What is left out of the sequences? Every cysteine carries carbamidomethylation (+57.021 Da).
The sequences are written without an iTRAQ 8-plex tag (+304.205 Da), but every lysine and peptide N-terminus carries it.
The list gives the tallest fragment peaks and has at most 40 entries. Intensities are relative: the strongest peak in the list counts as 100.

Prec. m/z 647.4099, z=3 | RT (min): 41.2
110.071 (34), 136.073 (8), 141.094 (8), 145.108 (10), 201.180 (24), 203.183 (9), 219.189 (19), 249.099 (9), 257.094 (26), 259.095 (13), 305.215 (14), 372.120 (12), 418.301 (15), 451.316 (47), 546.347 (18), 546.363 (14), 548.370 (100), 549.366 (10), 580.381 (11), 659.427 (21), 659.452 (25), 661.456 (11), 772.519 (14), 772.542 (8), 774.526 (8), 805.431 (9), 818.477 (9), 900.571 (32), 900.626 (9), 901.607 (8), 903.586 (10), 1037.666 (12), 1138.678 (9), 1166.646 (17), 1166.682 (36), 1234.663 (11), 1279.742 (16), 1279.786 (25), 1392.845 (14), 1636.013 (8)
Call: LGALLQHEIIPK, almost certain, 99%
Modifications: only the fixed ones | Monoisotopic mass: 1939.2080 Da | Mass error: -0.1 ppm | Bonds covered: 10 of 11 | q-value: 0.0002 | Precursor neutral mass: 1939.208 Da
Fragment assignments: [(110.071, "immonium H"), (305.215, "cleaved tag"), (418.301, "b1"), (451.316, "y1"), (546.363, "b3"), (548.370, "y2"), (659.452, "b4"), (661.456, "y3"), (772.519, "b5"), (774.526, "y4"), (900.571, "b6"), (903.586, "y5"), (1166.682, "b8"), (1279.786, "b9"), (1392.845, "b10")]

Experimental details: Sampled organism(s): Arachis hypogaea. The sample: run type: fraction series; material: shell; extract: high-pH reversed-phase peptide fraction; itraq channels: mixed treatment conditions. The protease used was trypsin. Instrument = TripleTOF 5600.